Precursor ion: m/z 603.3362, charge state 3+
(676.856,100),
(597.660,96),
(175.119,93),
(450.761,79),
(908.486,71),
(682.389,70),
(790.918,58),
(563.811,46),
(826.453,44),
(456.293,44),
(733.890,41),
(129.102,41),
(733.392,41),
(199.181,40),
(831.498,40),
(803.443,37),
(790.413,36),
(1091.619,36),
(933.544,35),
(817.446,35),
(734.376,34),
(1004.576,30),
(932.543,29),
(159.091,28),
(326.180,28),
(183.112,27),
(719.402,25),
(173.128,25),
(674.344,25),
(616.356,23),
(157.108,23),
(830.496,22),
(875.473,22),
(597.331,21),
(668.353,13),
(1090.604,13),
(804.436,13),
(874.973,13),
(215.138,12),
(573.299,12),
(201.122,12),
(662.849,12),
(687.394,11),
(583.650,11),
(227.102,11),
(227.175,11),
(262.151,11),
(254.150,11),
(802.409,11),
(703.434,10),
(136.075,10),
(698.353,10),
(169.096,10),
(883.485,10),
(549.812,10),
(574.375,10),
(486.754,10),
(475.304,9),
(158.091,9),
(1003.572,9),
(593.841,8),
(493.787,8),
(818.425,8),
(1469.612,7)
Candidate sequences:
1. RAFVAAAGRPEPELPAR | very high, 99%
Molecular formula: C80H130N26O22
Precursor error: +0.8 ppm
Protein: AMP-binding enzyme domain-containing protein (TGGT1_310080, S7USA9)
Precursor neutral mass: 1806.987 Da
Order taken from the database: A2-A6, G8-R9, P10-E11, P12-E13, P15-A16
Ion assignments:
157.11 → y_1-H2O
158.09 → y_1-NH3
169.10 → PA internal
175.12 → y_1
227.10 → PE internal
326.18 → y_3-NH3
450.76 → b_9(2+)
456.29 → y_4
563.81 → b_11(2+)
597.33 → precursor-H2O(3+)
597.66 → precursor-NH3(3+)
616.36 → b_6
668.35 → b_13-NH3(2+)
676.86 → b_13(2+)
682.39 → y_6
687.39 → b_7
733.39 → b_14(2+)
733.89 → b_14(2+)+i
817.45 → b_16(2+)
826.45 → y_16(2+)
883.49 → b_9-NH3
908.49 → y_8

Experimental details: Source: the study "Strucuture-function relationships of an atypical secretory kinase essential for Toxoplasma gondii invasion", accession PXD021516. The analysed material came from Toxoplasma gondii GT1. Proteolysis was carried out with trypsin. MS used: Q Exactive Plus.